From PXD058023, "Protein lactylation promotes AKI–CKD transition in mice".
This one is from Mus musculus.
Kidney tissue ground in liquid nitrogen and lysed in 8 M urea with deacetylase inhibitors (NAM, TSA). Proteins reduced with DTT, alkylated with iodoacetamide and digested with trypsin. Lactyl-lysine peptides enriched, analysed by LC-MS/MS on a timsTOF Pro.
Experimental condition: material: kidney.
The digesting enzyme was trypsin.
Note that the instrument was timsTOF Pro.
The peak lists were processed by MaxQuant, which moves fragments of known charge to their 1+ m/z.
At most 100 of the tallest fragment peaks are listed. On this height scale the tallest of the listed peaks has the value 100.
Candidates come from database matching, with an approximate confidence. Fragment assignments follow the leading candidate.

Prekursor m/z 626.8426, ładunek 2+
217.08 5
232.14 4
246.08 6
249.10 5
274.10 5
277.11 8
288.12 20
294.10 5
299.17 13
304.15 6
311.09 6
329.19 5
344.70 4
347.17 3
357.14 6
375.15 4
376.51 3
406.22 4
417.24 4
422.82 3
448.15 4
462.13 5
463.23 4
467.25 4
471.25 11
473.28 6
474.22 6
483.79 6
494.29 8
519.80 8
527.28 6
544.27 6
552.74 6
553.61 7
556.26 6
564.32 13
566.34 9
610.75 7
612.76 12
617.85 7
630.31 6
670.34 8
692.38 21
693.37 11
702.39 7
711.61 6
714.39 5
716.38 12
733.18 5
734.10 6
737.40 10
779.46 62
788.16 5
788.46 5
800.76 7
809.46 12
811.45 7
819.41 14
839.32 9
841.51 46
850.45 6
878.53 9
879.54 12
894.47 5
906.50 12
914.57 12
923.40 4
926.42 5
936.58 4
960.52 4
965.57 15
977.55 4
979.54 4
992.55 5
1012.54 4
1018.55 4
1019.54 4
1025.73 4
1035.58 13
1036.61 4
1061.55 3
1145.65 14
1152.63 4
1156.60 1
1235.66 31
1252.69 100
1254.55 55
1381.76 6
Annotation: b2 217.08; b3 288.12; b4-H2O 357.14; b4 375.15; b5 474.22; y4 494.29; prec-H2O(2+) 617.85; b6-H2O 670.34; y6 779.46; y7 878.53; y8 965.57; b9 1019.54; y9 1036.61
Matches:
- TDASVK(hib)AIFSK (0.90)
Chemical formula: C56H93N13O19
Theoretical neutral mass: 1251.6711 Da
Error: -0.3 ppm
Share of listed intensity explained: 18%
Bonds covered: 6 of 10
From protein: Sister chromatid cohesion protein PDS5 homolog B (Pds5b, Q4VA53)
Position in protein: 518-528
Precursor neutral mass: 1251.671 Da
Order not fixed by the main ion series: T1-D2, K6-A7, I8-F9, S10-K11